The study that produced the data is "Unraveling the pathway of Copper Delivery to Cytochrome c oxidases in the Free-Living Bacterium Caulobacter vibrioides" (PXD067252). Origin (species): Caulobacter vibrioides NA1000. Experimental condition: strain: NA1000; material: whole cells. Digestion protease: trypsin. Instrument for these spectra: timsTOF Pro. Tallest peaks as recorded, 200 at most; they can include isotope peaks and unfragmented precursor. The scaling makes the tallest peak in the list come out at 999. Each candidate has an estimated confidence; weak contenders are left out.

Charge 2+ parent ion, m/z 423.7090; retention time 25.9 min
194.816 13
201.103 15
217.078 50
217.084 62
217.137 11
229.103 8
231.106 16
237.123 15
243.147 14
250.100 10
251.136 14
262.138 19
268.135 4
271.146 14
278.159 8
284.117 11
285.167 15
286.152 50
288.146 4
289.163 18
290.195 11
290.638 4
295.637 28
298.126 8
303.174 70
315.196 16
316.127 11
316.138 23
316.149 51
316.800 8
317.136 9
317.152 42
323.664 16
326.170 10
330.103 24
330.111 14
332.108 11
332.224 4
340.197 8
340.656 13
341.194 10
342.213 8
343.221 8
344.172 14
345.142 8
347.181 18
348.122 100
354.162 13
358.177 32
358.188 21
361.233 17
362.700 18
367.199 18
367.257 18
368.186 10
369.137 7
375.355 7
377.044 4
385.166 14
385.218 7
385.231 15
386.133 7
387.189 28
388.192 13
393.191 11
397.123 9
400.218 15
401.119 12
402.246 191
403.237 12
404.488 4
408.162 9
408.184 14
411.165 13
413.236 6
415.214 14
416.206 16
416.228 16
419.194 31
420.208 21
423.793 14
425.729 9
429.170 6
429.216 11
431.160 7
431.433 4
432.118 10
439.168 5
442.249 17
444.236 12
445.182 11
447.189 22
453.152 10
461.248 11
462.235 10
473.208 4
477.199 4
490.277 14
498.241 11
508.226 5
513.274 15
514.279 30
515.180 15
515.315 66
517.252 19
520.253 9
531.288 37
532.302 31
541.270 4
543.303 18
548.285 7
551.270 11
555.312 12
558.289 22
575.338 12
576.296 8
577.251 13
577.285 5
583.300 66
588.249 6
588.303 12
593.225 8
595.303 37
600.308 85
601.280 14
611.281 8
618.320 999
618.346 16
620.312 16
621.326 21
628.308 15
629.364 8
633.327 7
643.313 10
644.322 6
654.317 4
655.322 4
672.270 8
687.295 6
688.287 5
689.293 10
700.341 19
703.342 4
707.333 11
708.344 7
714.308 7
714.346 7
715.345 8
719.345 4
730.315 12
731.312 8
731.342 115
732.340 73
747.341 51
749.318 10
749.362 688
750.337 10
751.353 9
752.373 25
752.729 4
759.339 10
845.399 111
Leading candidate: PMSEVAGR
Certainty: high, 99%
Next best: none
Modified residues: none
Formula: C34H59N11O12S
Share of listed intensity explained: 57%
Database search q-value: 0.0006
From protein: Alanine dehydrogenase (CCNA_03689, A0A0H3CC84)
Protein's organism: Caulobacter vibrioides
Precursor neutral mass: 845.403 Da
Peptide ends: one end was not made by the enzyme
Stretches of unproven order: A6-R8
Identified fragments: 201.103 = a2; 217.084 = internal SE; 229.103 = b2; 285.167 = y3-H2O; 286.152 = y3-NH3; 298.126 = b3-H2O; 303.174 = y3; 316.149 = internal SEV; 330.111 = internal MSE-H2O; 348.122 = internal MSE; 385.218 = y4-NH3; 387.189 = internal SEVA; 388.192 = internal SEVA M+1; 402.246 = y4; 445.182 = b4; 447.189 = internal MSEV; 513.274 = y5-H2O; 531.288 = y5; 600.308 = y6-H2O; 618.320 = y6; 731.342 = y7-H2O; 732.340 = y7-H2O M+1; 749.362 = y7